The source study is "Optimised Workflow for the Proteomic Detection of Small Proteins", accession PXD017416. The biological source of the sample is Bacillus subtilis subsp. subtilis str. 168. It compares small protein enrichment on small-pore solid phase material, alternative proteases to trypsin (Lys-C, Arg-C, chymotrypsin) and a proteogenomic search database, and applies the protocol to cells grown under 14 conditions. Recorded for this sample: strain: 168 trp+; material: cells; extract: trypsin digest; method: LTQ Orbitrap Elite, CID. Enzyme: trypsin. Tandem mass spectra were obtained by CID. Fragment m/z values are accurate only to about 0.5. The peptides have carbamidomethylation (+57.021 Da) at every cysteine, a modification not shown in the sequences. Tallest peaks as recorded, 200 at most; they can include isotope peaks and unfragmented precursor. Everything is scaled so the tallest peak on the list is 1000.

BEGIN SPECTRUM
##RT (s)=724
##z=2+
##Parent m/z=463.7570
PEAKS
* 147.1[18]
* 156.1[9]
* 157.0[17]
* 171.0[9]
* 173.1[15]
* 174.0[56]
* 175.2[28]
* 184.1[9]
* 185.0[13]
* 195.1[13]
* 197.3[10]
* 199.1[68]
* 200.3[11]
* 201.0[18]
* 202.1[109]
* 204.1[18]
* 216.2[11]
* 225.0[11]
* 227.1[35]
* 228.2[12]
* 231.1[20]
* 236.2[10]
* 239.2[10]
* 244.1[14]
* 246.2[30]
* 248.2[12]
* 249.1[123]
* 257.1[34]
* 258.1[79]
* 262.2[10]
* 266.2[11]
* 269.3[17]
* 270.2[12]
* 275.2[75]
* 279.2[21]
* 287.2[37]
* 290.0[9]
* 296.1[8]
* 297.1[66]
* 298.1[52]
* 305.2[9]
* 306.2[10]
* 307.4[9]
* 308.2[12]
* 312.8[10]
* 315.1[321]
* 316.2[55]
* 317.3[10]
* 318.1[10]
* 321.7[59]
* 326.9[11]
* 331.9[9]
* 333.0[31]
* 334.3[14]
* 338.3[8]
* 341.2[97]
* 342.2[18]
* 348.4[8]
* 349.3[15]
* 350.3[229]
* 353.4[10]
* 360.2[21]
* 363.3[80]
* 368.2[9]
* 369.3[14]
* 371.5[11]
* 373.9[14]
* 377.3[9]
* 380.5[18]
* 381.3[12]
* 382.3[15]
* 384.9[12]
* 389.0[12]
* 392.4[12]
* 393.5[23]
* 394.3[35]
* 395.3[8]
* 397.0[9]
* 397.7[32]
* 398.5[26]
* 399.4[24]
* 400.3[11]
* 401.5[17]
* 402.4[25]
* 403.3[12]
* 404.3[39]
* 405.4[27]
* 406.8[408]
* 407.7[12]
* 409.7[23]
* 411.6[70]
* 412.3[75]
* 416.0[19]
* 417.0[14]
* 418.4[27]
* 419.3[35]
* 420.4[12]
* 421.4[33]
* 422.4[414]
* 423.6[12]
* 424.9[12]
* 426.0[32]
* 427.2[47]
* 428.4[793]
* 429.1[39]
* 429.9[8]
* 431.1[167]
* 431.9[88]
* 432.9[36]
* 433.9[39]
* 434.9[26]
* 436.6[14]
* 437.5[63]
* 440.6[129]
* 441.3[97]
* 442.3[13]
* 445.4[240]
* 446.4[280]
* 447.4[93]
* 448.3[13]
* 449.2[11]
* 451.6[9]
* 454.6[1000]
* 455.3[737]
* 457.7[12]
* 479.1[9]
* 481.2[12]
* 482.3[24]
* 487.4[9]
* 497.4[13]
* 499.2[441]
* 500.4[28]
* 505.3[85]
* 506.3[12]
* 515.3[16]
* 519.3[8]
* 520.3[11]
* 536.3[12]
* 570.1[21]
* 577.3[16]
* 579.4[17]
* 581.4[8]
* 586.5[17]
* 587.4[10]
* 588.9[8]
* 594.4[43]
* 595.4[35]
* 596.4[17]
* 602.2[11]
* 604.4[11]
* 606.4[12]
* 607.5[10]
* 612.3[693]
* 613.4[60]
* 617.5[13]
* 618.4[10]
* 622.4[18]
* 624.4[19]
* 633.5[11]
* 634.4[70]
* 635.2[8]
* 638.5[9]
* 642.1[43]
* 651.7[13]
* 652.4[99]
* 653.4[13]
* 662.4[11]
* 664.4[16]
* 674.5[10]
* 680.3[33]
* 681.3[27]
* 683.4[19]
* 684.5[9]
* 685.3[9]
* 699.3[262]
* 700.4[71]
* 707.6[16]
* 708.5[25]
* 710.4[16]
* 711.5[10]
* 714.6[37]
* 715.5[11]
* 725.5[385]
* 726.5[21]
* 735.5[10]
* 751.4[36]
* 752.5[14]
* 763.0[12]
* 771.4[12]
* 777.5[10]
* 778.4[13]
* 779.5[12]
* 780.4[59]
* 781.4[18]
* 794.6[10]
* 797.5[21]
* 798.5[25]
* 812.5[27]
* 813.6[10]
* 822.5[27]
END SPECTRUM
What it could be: {"NSLLSHQK": "very high, 99%"}
Elemental formula: C39H67N13O13
Theoretical neutral mass: 925.4981 Da
Cleavages seen: 7 of 7
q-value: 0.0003
Taxon: Bacillus subtilis
Marked peaks:
y2: 275.2
y3: 412.3
y4: 499.2
y5: 612.3
y6: 725.5
y6^2: 363.3
y7: 812.5
y7^2: 406.8
b2: 202.1
b3: 315.1
b4: 428.4
b6: 652.4
b7: 780.4
y2-NH3: 258.1
y3-H2O: 394.3
y4-NH3: 482.3
y5-H2O: 594.4
b3-H2O: 297.1
b6-H2O: 634.4
a3: 287.2
prec-H2O^2: 454.6
y3-H2O M+1: 395.3
y4 M+1: 500.4
y5 M+1: 613.4
b6 M+1: 653.4
y6 M+1: 726.5
b7 M+1: 781.4
y7 M+1: 813.6